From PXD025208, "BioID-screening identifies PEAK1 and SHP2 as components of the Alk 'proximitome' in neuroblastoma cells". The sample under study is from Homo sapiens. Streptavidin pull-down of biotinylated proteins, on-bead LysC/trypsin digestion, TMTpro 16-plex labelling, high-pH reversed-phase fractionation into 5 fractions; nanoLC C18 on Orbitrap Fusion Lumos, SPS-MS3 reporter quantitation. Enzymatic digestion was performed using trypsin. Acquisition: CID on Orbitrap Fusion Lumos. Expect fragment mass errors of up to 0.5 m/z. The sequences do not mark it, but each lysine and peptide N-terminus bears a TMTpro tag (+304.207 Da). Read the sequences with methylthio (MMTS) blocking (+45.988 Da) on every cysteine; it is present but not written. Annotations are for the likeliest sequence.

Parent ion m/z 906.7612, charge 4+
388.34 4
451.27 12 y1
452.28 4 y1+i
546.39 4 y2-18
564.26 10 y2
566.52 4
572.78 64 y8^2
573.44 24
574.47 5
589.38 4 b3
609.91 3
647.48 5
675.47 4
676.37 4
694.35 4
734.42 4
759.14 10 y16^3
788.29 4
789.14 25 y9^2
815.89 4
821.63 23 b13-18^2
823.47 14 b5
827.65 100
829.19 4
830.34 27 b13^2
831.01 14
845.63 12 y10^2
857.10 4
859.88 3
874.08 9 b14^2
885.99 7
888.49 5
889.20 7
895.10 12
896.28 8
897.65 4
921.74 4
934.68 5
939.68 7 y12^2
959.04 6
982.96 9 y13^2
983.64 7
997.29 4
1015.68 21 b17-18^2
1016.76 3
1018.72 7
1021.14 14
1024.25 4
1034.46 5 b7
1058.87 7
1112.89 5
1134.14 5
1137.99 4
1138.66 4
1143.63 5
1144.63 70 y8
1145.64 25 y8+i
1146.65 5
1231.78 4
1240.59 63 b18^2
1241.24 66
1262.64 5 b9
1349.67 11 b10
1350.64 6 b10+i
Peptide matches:
- NAVSFPNLDSPNVSSTLKPPSNNAIK (99%)
Modifications: only the fixed ones | Elemental formula: C142[13C]21H266N36[15N]6O49 | Precursor error: +0.5 ppm | Intensity explained: 53% | Bond coverage: 12 of 25